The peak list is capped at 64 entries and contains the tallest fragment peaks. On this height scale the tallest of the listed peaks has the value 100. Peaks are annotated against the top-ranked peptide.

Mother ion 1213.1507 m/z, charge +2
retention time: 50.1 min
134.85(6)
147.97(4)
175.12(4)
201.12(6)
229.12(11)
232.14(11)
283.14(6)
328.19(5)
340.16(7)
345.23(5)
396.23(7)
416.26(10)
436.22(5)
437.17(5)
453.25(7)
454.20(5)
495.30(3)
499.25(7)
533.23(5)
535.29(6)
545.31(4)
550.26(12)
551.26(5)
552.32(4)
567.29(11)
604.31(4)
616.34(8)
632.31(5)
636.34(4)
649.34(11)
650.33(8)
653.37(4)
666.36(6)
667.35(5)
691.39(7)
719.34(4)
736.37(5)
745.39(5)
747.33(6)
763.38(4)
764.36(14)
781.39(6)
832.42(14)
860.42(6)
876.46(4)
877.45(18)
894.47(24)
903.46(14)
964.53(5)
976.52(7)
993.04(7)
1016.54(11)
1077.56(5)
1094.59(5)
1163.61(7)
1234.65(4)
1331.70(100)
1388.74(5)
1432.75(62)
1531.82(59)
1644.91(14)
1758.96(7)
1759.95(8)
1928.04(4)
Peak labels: 1331.70 y13, 1432.75 y14, 1531.82 y15, 894.47 b9, 877.45 b9-NH3, 903.46 y9, 832.42 y8, 1644.91 y16, 764.36 b8-NH3, 1016.54 y10, 229.12 b2, 649.34 b7-H2O, 232.14 y2, 416.26 y4, 1759.95 y17 isotope, 616.34 y6, 1163.61 y11, 340.16 internal NGPA, 976.52 b10-NH3, 499.25 b5, 396.23 internal PANI, 1758.96 y17, 283.14 internal PAN, 666.36 y13^2+, 781.39 b8, 201.12 a2, 328.19 b3, 745.39 y7, 1077.56 b11-NH3, 345.23 y3, 1094.59 b11, 545.31 y5, 1234.65 y12, 175.12 y1, 876.46 b9-H2O, 763.38 b8-H2O, 495.30 internal PANIV
Peptide: DLVNGPANIVTPAFLASEAEALGR, 99%
Theoretical neutral mass: 2424.2649 Da
Error: +9.1 ppm
Explained intensity: 77%
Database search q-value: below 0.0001
Protein match: Probable cytosol aminopeptidase (pepA, Q72F03)
Location: 192-215
Taxon: Nitratidesulfovibrio vulgaris
Neutral mass: 2424.287 Da

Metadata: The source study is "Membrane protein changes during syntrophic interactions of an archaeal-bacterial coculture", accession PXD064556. Species in the dataset: Nitratidesulfovibrio vulgaris str. Hildenborough and Methanococcus maripaludis S2. The proteins were cleaved with trypsin. MS/MS on Orbitrap Exploris 480, fragmentation by HCD.